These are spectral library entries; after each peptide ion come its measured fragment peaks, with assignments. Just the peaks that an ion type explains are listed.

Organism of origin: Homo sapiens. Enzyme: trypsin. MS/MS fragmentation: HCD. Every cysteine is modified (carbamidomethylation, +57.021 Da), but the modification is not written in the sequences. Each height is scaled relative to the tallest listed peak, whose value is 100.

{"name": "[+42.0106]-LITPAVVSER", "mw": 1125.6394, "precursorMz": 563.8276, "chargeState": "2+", "mzs": [757.4210, 241.1912, 858.4686, 175.1191, 660.3680, 269.1862, 169.0972, 589.3310, 268.1658, 490.2621, 379.2143, 141.1024, 971.5526, 391.1941, 270.1449, 369.2137, 215.1393, 171.1129, 740.3940, 251.1754, 199.1079, 367.2341, 374.1673, 158.0926, 143.1180, 840.4576, 473.2360, 370.2334, 352.2237, 287.1353, 739.4116, 181.0974, 187.1079, 841.4431, 304.1612, 187.1441, 953.5400, 217.0822, 454.2663], "intensities": [100, 78, 56, 30, 27, 27, 20, 20, 17, 16, 12, 9, 8, 7, 7, 6, 6, 6, 5, 5, 5, 5, 4, 4, 3, 3, 3, 3, 3, 3, 2, 2, 2, 2, 2, 2, 2, 2, 1], "annotation": ["y7", "a2", "y8", "y1", "y6", "b2", "internal PA", "y5", "internal PAV", "y4", "y7(2+)", "internal PA-CO", "y9", "y3", "internal TPA", "internal TPAV", "internal IT", "internal AV", "y7-NH3", "b2-H2O", "internal TP", "internal PAVV", "y3-NH3", "y1-NH3", "internal AV-CO", "y8-H2O", "y4-NH3", "b3", "b3-H2O", "y2-NH3", "y7-H2O", "internal TP-H2O", "internal VS", "y8-NH3", "y2", "internal IT-CO", "y9-H2O", "internal SE", "internal PAVVS"]}
Confidence: 99%

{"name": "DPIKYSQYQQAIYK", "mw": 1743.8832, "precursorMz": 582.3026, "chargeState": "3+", "mzs": [136.0756, 310.1757, 622.3550, 832.4194, 750.4152, 913.4764, 129.1022, 185.0919, 733.3875, 494.2967, 147.1126, 605.3287, 213.0868, 423.2605, 326.1705, 710.8676, 617.3314, 710.3666, 130.0862, 704.3589, 814.4085, 995.4830, 239.1387, 292.1284, 507.2564, 766.9083, 454.2656, 216.0978], "intensities": [100, 48, 43, 38, 35, 33, 32, 30, 29, 24, 23, 19, 18, 16, 15, 12, 11, 11, 10, 10, 9, 9, 9, 9, 8, 7, 7, 7], "annotation": ["immonium Y", "y2", "y5", "b7", "y6", "y7", "y1-H2O", "a2", "y6-NH3", "y4", "y1", "y5-NH3", "b2", "y3", "b3", "y11(2+) 13C", "b5", "y11(2+)", "y1-NH3", "b6", "b7-H2O", "b8", "y4-NH3(2+)", "internal QY", "internal KYSQ", "y12(2+)", "b4", "internal SQ"]}
Confidence: 99%

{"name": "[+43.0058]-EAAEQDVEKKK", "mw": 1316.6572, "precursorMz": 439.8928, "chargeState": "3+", "mzs": [173.0538, 493.2677, 129.1004, 746.4395, 145.0590, 537.7915, 429.2386, 173.0901, 403.3014, 532.3441, 275.2070, 240.1336, 244.0921, 631.4120, 257.1965, 428.7465, 201.0865, 502.2729, 874.4969, 355.1238, 147.1109, 240.0973, 437.7515, 143.0797, 573.3099, 130.0844, 1003.5389, 514.3330, 316.2094, 183.0760, 258.1441, 272.1234, 386.2387, 856.4879, 385.2911, 258.1077, 444.1705, 226.0816, 472.2022, 373.1343, 985.5295, 529.2809], "intensities": [100, 75, 66, 55, 55, 48, 45, 41, 36, 34, 34, 33, 31, 31, 31, 30, 30, 29, 28, 28, 28, 24, 23, 22, 21, 19, 16, 13, 12, 11, 11, 9, 9, 9, 8, 8, 8, 8, 8, 7, 7, 7], "annotation": ["b1", "y8-H2O(2+)", "y1-H2O", "y6", "a1", "y9(2+)", "y7-NH3(2+)", "internal AE-CO", "y3", "y4", "y2", "internal EK-H2O", "b2", "y5", "y2-H2O", "y7-H2O(2+)", "internal AE", "y8(2+)", "y7", "internal EQD-H2O", "y1", "internal EQ-H2O", "y7(2+)", "internal AA", "y10(2+)", "y1-NH3", "y8", "y4-H2O", "y5(2+)", "internal AE-H2O", "internal EK", "internal AAE", "internal EKK", "y7-H2O", "y3-H2O", "internal EQ", "b4", "b2-H2O", "internal EQDV", "internal EQD", "y8-H2O", "y9-NH3(2+)"]}
Confidence: 99%